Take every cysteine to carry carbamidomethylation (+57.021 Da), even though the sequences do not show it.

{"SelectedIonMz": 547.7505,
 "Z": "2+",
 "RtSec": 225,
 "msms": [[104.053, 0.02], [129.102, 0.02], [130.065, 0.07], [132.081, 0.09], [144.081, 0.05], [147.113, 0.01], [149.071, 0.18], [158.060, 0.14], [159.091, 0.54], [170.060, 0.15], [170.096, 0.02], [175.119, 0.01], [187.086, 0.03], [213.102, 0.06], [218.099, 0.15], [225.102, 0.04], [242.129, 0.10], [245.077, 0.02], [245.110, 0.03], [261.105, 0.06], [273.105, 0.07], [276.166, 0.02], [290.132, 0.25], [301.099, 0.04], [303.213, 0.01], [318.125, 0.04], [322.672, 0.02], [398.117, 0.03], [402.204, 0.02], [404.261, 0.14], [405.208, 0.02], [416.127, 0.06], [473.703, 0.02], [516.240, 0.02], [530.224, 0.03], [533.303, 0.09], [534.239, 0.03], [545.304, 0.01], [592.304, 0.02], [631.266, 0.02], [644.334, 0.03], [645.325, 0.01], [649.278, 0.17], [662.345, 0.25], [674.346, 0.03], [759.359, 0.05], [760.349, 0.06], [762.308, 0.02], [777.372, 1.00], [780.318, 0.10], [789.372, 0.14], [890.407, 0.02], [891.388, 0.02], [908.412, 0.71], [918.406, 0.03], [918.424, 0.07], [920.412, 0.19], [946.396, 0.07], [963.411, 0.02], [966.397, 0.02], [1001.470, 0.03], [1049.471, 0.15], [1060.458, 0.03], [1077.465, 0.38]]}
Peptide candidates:
- WMDEETRK (0.99)
PTMs: none | Elemental formula: C46H71N13O16S | Calculated monoisotopic mass: 1093.4862 Da | Stretches of unproven order: none
Peak identities: 104.053: Imm-M | 129.102: y1-H2O | 147.113: y1 | 159.091: Imm-W | 245.077: DE internal | 290.132: a2 | 303.213: y2 | 318.125: b2 | 322.672: y5-H2O²⁺ | 404.261: y3 | 516.240: EETR internal | 533.303: y4 | 644.334: y5-H2O | 645.325: y5-NH3 | 662.345: y5 | 759.359: y6-H2O | 760.349: y6-NH3 | 777.372: y6 | 890.407: y7-H2O | 891.388: y7-NH3 | 908.412: y7

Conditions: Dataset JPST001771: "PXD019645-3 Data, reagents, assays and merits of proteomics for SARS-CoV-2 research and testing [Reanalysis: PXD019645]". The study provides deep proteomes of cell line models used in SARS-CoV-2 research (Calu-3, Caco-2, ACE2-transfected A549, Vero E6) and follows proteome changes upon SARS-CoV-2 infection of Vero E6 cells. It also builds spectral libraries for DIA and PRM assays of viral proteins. Sample details: material: cells. Digested with trypsin. Acquisition instrument: Orbitrap Fusion Lumos.